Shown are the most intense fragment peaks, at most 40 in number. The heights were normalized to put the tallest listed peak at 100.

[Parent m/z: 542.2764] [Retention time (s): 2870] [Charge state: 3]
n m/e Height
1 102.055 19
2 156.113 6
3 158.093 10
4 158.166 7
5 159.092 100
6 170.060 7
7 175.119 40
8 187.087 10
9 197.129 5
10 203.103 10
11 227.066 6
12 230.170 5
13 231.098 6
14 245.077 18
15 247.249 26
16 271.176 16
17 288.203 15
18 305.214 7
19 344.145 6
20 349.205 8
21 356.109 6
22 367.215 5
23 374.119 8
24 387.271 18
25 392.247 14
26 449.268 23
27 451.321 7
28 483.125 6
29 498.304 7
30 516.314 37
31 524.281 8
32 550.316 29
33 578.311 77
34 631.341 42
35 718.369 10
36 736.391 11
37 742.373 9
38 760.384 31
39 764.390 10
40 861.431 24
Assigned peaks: 159.092 is imm W; 578.311 is b3; 631.341 is y5; 175.119 is y1; 516.314 is y4; 760.384 is y6; 550.316 is a3; 861.431 is y7; 449.268 is b2; 102.055 is imm E; 245.077 is internal-ED; 387.271 is y3; 271.176 is y2-17; 288.203 is y2; 392.247 is b1; 736.391 is a4; 764.390 is b4; 158.093 is y1-17; 203.103 is internal-TE-28; 742.373 is y6-18; 374.119 is internal-EDE; 498.304 is y4-18; 305.214 is tag ion; 344.145 is internal-DEV; 227.066 is internal-ED-18; 231.098 is internal-TE; 356.109 is internal-EDE-18
Match: [+304.2071]-SGEWTEDEVLR
Probability correct: 0.99
Elemental formula: C64[13C]7H110N16[15N]2O25; Calculated monoisotopic mass: 1623.8065 Da; Precursor error: +0.5 ppm; Share of listed intensity explained: 84%; Cleavages seen: 10 of 10; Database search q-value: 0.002; Protein: Calcyphosin (CAPS, Q13938); Location: 218-228; Organism: Homo sapiens; Observed mass: 1623.807 Da

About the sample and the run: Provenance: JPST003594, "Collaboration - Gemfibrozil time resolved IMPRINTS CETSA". The sample was obtained from Homo sapiens. The sample: strain: PC3; fraction: 18. The proteins underwent trypsin digestion. Fragmentation by HCD; spectra measured on Q Exactive.